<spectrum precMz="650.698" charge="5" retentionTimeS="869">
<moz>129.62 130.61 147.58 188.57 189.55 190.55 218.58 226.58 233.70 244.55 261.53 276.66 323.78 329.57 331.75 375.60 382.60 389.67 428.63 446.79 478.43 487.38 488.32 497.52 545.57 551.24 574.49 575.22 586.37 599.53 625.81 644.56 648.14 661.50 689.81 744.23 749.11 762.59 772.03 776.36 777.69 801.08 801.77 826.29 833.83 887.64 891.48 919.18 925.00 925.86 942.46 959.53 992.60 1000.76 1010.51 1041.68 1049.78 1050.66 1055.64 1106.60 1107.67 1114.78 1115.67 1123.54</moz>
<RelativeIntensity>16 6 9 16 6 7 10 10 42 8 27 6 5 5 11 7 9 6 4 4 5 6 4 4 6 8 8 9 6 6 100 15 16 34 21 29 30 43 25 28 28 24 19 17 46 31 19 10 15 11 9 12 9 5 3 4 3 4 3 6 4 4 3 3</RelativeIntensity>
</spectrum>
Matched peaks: 574.49: y5 | 661.50: y6 +S | 762.59: y7 +T | 891.48: y8 +E | 992.60: y9 +T | 1106.60: y10 +N | 749.11: y20 3+ | 925.00: y25 3+ | 959.53: y26 3+ +C | 478.43: b4 | 648.14: b6 +LG | 644.56: y6-NH3 | 801.08: b14 2+ or y21 3+ | 1107.67: y10 M+1
Possible peptides:
1. MENCLGDSRHEAEKPETSENTETSGKIEK [99%]
Modifications: none; Formula: C130H213N39O54S2; Explained intensity: 26%; Bond coverage: 10 of 28; Protein's organism: Mus musculus; Stretches of unproven order: M1-N3, L5-G6, D7-R9, H10-E19, G25-K29

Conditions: The sample was obtained from Mus musculus. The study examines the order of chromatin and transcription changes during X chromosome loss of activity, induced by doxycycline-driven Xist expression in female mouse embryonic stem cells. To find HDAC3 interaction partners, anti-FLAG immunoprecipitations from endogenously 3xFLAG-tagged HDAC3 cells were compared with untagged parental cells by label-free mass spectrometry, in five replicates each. Sample conditions: strain: TX1072 female embryonic stem cell line or derived clone; material: embryonic stem cell nuclear extract; extract: anti-FLAG immunoprecipitation, on-bead digest. Peptides were produced with trypsin as the protease. MS2 spectra: HCD, acquired on Orbitrap Fusion. Fragment masses are of low resolution, good to about 0.5 m/z.